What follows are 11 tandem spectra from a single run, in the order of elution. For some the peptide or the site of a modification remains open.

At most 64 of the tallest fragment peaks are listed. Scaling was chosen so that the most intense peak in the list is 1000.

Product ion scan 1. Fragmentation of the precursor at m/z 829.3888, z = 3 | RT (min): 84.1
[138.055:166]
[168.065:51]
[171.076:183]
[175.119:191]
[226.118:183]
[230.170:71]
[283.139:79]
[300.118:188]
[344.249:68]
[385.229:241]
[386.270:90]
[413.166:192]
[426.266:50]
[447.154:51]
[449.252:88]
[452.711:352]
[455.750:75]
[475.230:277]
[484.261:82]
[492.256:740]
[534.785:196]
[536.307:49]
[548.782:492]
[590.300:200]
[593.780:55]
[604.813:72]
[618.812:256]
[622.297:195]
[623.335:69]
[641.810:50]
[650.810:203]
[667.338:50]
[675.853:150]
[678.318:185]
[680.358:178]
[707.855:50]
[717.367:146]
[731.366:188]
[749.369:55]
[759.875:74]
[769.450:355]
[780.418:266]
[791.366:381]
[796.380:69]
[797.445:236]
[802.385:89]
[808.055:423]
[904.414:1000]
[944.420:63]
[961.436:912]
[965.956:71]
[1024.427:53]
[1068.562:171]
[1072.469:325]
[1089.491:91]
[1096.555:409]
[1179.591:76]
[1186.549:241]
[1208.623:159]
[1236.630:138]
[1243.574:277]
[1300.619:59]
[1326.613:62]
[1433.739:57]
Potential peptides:
#1 [+229.1629]-RGP[+15.9949]P[+15.9949]GAP[+15.9949]GEM[+15.9949]GPQGP[+15.9949]P[+15.9949]GEP[+15.9949]GFR, leaning
Observed mass: 2485.145 Da
Peak identities:
- int(GP[+15.9949]), 171.076
- y1, 175.119
- int(PQ), 226.118
- tag ion, 230.170
- int(GPQ), 283.139
- int(P[+15.9949]GE), 300.118
- b1, 386.270
- int(P[+15.9949]P[+15.9949]GE), 413.166
- b2-NH3, 426.266
- int(P[+15.9949]GEM[+15.9949]), 447.154
- y8++, 452.711
- b7++, 455.750
- y4-NH3, 475.230
- b8++, 484.261
- y4, 492.256
- b9++, 548.782
- y11++, 593.780
- b10++, 622.297
- b11-H2O++, 641.810
- b11++, 650.810
- y6, 678.318
- a6, 769.450
- b6-NH3, 780.418
- y7, 791.366
- b6, 797.445
- prec-CH4SO+++, 808.055
- y8, 904.414
- y9, 961.436
- a9, 1068.562
- y10-NH3, 1072.469
- y10, 1089.491
- b9, 1096.555
- b10-CH4SO, 1179.591
- y11, 1186.549
- prec++, 1243.574
- b11, 1300.619
- y13-CH4SO, 1326.613

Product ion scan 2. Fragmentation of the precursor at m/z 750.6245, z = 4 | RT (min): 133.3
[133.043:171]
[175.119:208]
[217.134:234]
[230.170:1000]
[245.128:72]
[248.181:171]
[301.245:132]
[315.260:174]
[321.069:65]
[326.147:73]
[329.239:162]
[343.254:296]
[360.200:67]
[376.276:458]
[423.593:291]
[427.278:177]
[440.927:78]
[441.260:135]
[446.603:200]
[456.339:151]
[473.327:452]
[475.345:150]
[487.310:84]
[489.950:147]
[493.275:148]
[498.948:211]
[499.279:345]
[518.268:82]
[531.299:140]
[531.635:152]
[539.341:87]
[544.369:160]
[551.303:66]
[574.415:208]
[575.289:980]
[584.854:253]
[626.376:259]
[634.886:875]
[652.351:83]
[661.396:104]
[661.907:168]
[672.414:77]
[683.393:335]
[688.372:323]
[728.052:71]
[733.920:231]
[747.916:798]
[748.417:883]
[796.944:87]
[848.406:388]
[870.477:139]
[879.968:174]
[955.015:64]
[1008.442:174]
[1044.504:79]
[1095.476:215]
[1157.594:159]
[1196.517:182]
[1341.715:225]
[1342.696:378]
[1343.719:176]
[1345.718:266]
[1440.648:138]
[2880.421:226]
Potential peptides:
#1 [+229.1629]-VSAPLRFPAM[+15.9949]NEPFTSC[+57.0215]C[+57.0215]IGSAGQR at M+1, fairly confident
Taxon: Homo sapiens; Observed mass: 2998.469 Da (M+1 peak)
Peak identities:
- immonium C(cam), 133.043
- y1, 175.119
- tag ion, 230.170
- a1, 301.245
- b1, 329.239
- y3, 360.200
- b6++, 427.278
- b3, 487.310
- y5, 518.268
- y6, 575.289
- b9++, 584.854
- y7, 688.372
- y8, 848.406
- y9, 1008.442
- y10, 1095.476
- y11, 1196.517
- y13, 1440.648

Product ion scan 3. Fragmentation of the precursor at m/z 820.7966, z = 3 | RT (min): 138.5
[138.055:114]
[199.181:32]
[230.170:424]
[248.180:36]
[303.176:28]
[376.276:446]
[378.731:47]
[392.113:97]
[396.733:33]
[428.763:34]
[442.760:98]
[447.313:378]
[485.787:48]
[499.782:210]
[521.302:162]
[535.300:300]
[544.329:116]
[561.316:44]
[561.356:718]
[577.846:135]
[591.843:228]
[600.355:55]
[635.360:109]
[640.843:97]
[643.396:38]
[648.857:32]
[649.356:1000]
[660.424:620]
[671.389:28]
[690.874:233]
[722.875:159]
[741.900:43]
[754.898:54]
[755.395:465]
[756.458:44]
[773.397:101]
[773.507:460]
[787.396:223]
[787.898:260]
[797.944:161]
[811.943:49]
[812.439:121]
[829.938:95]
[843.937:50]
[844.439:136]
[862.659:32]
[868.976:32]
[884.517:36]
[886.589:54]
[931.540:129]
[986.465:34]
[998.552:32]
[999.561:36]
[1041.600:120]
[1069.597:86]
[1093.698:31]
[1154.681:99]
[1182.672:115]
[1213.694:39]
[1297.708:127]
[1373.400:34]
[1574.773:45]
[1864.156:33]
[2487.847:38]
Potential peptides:
#1 [+229.1629]-RLQEQNAIDM[+15.9949]EIIVNAK[+229.1629] at M+1, confident
Taxon: Homo sapiens; Observed mass: 2459.368 Da (M+1 peak)
Peak identities:
- tag ion, 230.170
- y1, 376.276
- b4++, 378.731
- int(DM[+15.9949]E), 392.113
- b5++, 442.760
- y2, 447.313
- b6++, 499.782
- b7++, 535.300
- y3-NH3, 544.329
- y3, 561.356
- b8++, 591.843
- b9-NH3++, 640.843
- y4-NH3, 643.396
- b9++, 649.356
- y4, 660.424
- b10++, 722.875
- b4, 756.458
- y5, 773.507
- b11++, 787.396
- b11++ 13C, 787.898
- b12++, 843.937
- b12++ 13C, 844.439
- b5, 884.517
- y6, 886.589
- b6, 998.552
- b6 13C, 999.561
- a7, 1041.600
- b7, 1069.597
- a8, 1154.681
- b8, 1182.672
- y9-CH4SO, 1213.694
- b9, 1297.708

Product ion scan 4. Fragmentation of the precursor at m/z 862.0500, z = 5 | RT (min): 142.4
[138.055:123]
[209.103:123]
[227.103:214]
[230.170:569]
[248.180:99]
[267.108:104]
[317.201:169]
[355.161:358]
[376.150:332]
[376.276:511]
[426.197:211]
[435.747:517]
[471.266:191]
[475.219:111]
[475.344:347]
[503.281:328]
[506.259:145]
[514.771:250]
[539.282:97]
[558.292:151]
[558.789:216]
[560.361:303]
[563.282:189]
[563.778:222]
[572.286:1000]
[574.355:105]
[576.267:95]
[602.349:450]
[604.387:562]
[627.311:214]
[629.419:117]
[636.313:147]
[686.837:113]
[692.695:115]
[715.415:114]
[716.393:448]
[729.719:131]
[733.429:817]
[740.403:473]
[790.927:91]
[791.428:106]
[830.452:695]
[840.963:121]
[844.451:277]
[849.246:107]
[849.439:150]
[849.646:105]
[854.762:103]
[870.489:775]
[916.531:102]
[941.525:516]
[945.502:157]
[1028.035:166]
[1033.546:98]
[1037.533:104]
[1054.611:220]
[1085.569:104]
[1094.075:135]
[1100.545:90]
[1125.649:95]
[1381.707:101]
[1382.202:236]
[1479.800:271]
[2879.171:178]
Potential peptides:
#1 [+229.1629]-SWVNQM[+15.9949]ESQTGEASK[+229.1629]LPYDVTPEQALAHEEVK[+229.1629] at M+1, fairly confident
Taxon: Homo sapiens; Observed mass: 4305.214 Da (M+1 peak)
Peak identities:
- int(AH), 209.103
- int(PE), 227.103
- tag ion, 230.170
- int(HE), 267.108
- b1, 317.201
- int(PEQ), 355.161
- int(PYD), 376.150
- y1, 376.276
- int(PEQA), 426.197
- y5++, 435.747
- y6++, 471.266
- int(PYDV), 475.219
- y2, 475.344
- b2, 503.281
- int(PEQAL), 539.282
- a3, 574.355
- int(PYDVT), 576.267
- b3, 602.349
- y3, 604.387
- int(ASK[+229.1629]L), 629.419
- y4-H2O, 715.415
- b4, 716.393
- y4, 733.429
- y11++, 740.403
- y12++, 790.927
- y12++ 13C, 791.428
- b5, 844.451
- y5, 870.489
- y6, 941.525
- y16++, 1028.035
- y24+++, 1033.546
- y7, 1054.611
- y8, 1125.649
- y11, 1479.800

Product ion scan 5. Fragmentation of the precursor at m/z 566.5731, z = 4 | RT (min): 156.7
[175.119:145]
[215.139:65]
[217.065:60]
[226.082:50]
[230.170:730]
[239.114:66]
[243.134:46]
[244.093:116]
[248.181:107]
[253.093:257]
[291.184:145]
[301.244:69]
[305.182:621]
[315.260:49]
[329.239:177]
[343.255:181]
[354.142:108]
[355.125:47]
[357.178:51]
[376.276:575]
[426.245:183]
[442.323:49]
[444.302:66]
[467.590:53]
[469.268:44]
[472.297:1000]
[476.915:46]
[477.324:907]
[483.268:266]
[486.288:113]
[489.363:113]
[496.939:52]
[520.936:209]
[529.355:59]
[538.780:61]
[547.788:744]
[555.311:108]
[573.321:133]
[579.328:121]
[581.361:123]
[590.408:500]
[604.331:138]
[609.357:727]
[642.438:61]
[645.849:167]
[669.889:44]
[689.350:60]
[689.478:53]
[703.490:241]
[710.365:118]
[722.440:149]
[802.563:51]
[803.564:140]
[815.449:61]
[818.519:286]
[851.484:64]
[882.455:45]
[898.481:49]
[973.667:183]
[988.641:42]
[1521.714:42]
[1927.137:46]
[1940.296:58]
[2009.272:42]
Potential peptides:
#1 [+229.1629]-LQ[+0.9840]HLENELTHDIITK[+229.1629], confident
Taxon: Homo sapiens; Observed mass: 2262.263 Da
Peak identities:
- int(LT), 215.139
- int(EN-H2O), 226.082
- tag ion, 230.170
- int(TH), 239.114
- int(LE), 243.134
- int(EN), 244.093
- int(HD), 253.093
- b3++, 305.182
- a1, 315.260
- b1, 343.255
- int(THD), 354.142
- int(LEN), 357.178
- y1, 376.276
- b5++, 426.245
- a2, 444.302
- b2, 472.297
- y2, 477.324
- b6++, 483.268
- b11+++, 520.936
- b7-H2O++, 538.780
- b7++, 547.788
- a3, 581.361
- y3, 590.408
- b8++, 604.331
- b3, 609.357
- b9-H2O++, 645.849
- y4, 703.490
- b4, 722.440
- y5, 818.519
- b5, 851.484

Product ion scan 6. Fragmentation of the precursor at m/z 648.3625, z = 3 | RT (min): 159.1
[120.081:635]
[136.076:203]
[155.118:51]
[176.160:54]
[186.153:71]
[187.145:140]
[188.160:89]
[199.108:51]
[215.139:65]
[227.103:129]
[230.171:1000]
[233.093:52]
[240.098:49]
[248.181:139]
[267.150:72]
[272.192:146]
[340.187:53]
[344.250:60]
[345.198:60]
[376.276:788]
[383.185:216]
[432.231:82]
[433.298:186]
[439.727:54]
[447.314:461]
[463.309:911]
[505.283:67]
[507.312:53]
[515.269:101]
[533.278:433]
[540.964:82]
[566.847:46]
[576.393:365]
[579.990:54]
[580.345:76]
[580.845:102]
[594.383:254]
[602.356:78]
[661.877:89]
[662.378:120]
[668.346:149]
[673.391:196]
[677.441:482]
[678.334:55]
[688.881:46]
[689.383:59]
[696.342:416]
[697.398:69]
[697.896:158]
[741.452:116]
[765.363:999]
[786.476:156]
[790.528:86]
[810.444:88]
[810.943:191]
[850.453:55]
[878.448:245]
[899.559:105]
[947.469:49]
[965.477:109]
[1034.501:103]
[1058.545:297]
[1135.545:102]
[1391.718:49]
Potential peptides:
#1 [+229.1629]-DSTYS[-18.0106]LSSTLTLSK[+229.1629], fairly confident
Observed mass: 1942.066 Da
Peak identities:
- immonium Y, 136.076
- int(TL-CO), 187.145
- int(TL), 215.139
- tag ion, 230.171
- int(YS[-18.0106]), 233.093
- b1, 345.198
- y1, 376.276
- b2, 432.231
- y2, 463.309
- a3, 505.283
- b3-H2O, 515.269
- b3, 533.278
- y3, 576.393
- a4, 668.346
- y4, 677.441
- b4-H2O, 678.334
- b4, 696.342
- y11-NH3++, 697.398
- b5, 765.363
- y5, 790.528
- a6, 850.453
- b6, 878.448
- b7-H2O, 947.469
- b7, 965.477
- b8-H2O, 1034.501
- b9-H2O, 1135.545

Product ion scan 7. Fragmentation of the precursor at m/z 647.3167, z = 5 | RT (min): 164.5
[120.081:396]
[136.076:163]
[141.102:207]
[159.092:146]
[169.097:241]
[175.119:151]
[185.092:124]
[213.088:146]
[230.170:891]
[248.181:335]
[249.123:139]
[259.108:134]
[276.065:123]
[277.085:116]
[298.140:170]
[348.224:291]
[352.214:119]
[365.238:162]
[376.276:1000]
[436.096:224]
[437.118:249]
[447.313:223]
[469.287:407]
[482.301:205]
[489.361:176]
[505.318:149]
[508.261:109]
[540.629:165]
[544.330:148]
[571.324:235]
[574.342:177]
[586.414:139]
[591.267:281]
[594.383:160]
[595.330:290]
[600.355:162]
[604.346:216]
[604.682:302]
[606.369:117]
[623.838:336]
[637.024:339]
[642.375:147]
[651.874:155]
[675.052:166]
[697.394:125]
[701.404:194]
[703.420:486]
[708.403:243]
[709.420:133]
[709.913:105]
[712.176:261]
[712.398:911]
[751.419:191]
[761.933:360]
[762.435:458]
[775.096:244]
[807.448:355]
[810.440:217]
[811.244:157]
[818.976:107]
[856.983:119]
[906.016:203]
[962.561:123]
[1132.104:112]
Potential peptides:
#1 [+229.1629]-M[+15.9949]EC[+57.0215]C[+57.0215]DVPAETLYDVLHDIEYRK[+229.1629] at M+2, tentative
Observed mass: 3231.547 Da (M+2 peak)
Peak identities:
- immonium Y, 136.076
- tag ion, 230.170
- y3++, 348.224
- y1, 376.276
- y5++, 469.287
- y7++, 595.330
- y8++, 651.874
- y9++, 701.404

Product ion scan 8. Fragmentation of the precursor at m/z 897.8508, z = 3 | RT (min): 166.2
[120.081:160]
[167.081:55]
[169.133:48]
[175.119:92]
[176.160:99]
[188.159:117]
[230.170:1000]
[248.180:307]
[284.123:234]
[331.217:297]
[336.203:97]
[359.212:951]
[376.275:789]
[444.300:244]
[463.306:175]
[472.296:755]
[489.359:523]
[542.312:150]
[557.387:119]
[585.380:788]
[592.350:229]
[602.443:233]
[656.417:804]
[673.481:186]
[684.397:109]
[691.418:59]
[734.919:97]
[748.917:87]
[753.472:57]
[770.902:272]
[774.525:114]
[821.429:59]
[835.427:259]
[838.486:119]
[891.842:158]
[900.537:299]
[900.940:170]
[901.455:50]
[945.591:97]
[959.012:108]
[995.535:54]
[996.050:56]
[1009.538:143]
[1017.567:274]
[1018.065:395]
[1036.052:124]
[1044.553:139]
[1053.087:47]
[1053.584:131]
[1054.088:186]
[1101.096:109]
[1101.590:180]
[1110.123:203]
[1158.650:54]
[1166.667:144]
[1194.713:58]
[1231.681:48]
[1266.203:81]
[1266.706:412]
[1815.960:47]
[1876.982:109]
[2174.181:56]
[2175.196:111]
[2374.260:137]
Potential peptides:
#1 [+229.1629]-EILAPFPVRDETFGNTALLK[+229.1629] at M+2, confident
Taxon: Homo sapiens; Observed mass: 2690.531 Da (M+2 peak)
Peak identities:
- immonium F, 120.081
- tag ion, 230.170
- a1, 331.217
- b1, 359.212
- y1, 376.275
- a2, 444.300
- b2, 472.296
- y2, 489.359
- a3, 557.387
- b3, 585.380
- y3, 602.443
- b4, 656.417
- y4, 673.481
- b10++, 684.397
- b11++, 748.917
- b5, 753.472
- y5, 774.525
- b6, 900.537
- y7, 945.591
- y16++, 1017.567
- y16++ 13C, 1018.065
- b17++, 1044.553
- y17++, 1053.087
- y17++ 13C, 1053.584
- y17++ 13C2, 1054.088
- b18++, 1101.096
- b18++ 13C, 1101.590

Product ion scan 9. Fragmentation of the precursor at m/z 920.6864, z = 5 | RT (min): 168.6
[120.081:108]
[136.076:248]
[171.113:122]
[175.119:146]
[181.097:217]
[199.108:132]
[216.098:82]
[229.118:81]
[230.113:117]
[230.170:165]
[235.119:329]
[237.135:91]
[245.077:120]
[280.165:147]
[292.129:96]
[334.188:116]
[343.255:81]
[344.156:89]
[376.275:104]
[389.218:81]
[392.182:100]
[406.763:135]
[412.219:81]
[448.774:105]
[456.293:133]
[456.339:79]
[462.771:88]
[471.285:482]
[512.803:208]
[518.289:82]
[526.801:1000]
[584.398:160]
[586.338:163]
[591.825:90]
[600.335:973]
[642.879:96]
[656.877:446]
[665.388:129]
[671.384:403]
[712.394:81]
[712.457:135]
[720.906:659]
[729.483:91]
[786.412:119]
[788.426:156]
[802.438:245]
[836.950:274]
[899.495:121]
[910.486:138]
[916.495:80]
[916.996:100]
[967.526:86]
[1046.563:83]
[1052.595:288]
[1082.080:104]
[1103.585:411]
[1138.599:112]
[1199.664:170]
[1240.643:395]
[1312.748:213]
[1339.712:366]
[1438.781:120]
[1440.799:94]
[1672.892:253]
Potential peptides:
#1 [+229.1629]-LLQQM[+15.9949]EQFIQYLDEPTVNTQIFPHVVHGFLDTNPAIR at M+2, fairly confident
Taxon: Homo sapiens; Observed mass: 4598.396 Da (M+2 peak)
Peak identities:
- immonium F, 120.081
- immonium Y, 136.076
- y1, 175.119
- tag ion, 230.170
- int(PHV), 334.188
- b1, 343.255
- int(NTQ), 344.156
- int(QFI), 389.218
- int(YLD), 392.182
- int(PTVN), 412.219
- y4, 456.293
- b2, 456.339
- b3, 584.398
- y6, 671.384
- b4, 712.457
- y7, 786.412
- y14++, 788.426
- y15++, 836.950
- y8, 899.495
- y16++, 910.486
- y9, 1046.563
- b7-CH4SO, 1052.595
- y10, 1103.585
- y20++, 1138.599
- b8-CH4SO, 1199.664
- y11, 1240.643
- b9-CH4SO, 1312.748
- y12, 1339.712
- y13, 1438.781
- b10-CH4SO, 1440.799
- y15, 1672.892

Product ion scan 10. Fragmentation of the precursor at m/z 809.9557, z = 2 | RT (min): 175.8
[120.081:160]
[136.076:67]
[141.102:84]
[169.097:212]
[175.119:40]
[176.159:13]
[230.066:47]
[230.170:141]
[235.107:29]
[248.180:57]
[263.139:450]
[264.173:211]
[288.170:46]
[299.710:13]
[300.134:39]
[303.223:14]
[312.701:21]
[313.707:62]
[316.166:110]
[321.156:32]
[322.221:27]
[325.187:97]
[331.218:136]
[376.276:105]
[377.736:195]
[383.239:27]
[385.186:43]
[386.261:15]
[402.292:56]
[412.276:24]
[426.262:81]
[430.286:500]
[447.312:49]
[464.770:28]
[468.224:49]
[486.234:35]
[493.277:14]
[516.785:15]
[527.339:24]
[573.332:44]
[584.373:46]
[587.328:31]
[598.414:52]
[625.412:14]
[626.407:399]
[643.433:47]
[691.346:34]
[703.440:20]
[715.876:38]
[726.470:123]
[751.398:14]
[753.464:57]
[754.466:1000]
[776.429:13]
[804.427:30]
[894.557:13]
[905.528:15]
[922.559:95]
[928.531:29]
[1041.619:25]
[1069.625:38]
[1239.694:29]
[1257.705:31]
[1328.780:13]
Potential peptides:
#1 [+229.1629]-TVPVQPAFSTVPF, confident
Observed mass: 1617.897 Da
Peak identities:
- immonium F, 120.081
- int(PA-CO), 141.102
- int(PA), 169.097
- tag ion, 230.170
- int(FS), 235.107
- y2, 263.139
- a1, 303.223
- int(PAF), 316.166
- int(PVQ), 325.187
- b1, 331.218
- a2, 402.292
- b2-H2O, 412.276
- b2, 430.286
- int(PVQPA), 493.277
- b3, 527.339
- a4, 598.414
- b4, 626.407
- a5, 726.470
- b5, 754.466
- a7, 894.557
- b7-NH3, 905.528
- b7, 922.559
- b8, 1069.625
- b10-H2O, 1239.694
- b10, 1257.705

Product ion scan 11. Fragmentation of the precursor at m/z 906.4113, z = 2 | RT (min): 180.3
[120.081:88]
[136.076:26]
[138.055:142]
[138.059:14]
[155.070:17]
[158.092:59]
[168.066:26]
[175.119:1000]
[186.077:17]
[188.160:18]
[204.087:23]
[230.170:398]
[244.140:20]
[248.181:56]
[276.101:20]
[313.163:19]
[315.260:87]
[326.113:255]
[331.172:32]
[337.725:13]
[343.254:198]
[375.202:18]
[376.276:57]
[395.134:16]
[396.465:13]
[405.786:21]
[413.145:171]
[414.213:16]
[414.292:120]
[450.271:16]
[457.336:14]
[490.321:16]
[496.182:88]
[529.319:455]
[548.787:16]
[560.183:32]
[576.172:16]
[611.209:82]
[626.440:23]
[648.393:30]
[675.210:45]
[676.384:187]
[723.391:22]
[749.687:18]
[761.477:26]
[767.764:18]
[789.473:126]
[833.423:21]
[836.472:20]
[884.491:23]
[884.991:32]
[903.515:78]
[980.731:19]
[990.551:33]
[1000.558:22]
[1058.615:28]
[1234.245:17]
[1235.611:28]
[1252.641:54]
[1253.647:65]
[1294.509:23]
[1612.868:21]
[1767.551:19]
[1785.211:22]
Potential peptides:
#1 [+229.1629]-IADFLNSFDM[+15.9949]SC[+47.9847]R, fairly confident
Taxon: Homo sapiens; Observed mass: 1810.808 Da
Peak identities:
- immonium F, 120.081
- y1-NH3, 158.092
- y1, 175.119
- tag ion, 230.170
- a1, 315.260
- y2, 326.113
- b1, 343.254
- int(FLN), 375.202
- y3-H2O, 395.134
- y3, 413.145
- b2, 414.292
- y4-CH4SO, 496.182
- b3, 529.319
- y4, 560.183
- y5-CH4SO, 611.209
- a4, 648.393
- y5, 675.210
- b4, 676.384
- a5, 761.477
- b5, 789.473
- b6, 903.515
- b7, 990.551
- b9-NH3, 1235.611
- b9, 1252.641
- b9 13C, 1253.647

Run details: Origin (species): Homo sapiens. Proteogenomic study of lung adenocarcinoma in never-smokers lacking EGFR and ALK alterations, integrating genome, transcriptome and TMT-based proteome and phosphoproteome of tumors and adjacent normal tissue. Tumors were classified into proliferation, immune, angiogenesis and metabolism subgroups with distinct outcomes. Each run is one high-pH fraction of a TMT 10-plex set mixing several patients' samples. Sample conditions: material: lung tissue; clinical group: never-smoker lung adenocarcinoma without EGFR or ALK alteration; extract: tryptic peptides, high-pH reversed-phase fraction, global proteome; fraction: 10. The digest was prepared with trypsin. Note that the data were acquired on Q Exactive with HCD fragmentation.